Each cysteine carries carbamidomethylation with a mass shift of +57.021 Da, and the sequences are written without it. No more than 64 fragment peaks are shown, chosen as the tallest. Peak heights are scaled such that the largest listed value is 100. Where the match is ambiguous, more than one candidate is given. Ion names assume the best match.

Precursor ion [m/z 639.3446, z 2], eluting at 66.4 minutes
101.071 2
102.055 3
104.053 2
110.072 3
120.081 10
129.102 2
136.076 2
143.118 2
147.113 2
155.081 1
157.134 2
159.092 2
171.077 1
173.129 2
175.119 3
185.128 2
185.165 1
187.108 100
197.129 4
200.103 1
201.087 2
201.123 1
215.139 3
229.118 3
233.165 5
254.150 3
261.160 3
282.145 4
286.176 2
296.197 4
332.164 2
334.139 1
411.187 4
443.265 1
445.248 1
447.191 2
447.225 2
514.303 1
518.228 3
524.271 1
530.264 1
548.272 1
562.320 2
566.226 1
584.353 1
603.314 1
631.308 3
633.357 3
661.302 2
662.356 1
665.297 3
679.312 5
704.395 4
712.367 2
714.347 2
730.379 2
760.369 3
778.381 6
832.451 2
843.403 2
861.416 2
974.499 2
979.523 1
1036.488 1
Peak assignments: [(187.11, "y2 +PA"), (286.18, "y3 +V"), (261.16, "b2 +LF"), (447.23, "b4 +AD"), (548.27, "b5 +T"), (679.31, "b6 +M"), (778.38, "b7 +V"), (530.26, "b5-H2O"), (661.30, "b6-H2O"), (760.37, "b7-H2O"), (974.50, "b9-H2O"), (233.17, "a2"), (173.13, "internal TV-CO"), (197.13, "internal VP"), (201.12, "internal TV"), (215.14, "internal IT"), (332.16, "internal TMV"), (334.14, "internal FAD"), (445.25, "internal TMVI"), (447.19, "internal DTMV"), (104.05, "imm. M"), (120.08, "imm. F")]
Top candidate: LFADTMVITVPA
Match confidence: 99%
Modifications: none
Calculated monoisotopic mass: 1276.6737 Da
Error: +0.7 ppm
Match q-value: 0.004
Measured neutral mass: 1276.675 Da
Termini: one end was not made by the enzyme

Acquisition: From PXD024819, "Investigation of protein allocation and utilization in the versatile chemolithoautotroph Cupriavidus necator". Sample origin: Cupriavidus necator H16. The sample: strain: H16 (DSM 428); genome: GCA_000009285.2; material: whole cells; setting: chemostat steady state; medium: minimal medium, ammonium limitation (fructose carbon source); dilution rate: 0.20 per hour. Proteolytic enzyme: trypsin. The peptide ions were fragmented by HCD; the mass spectrometer was Q Exactive HF.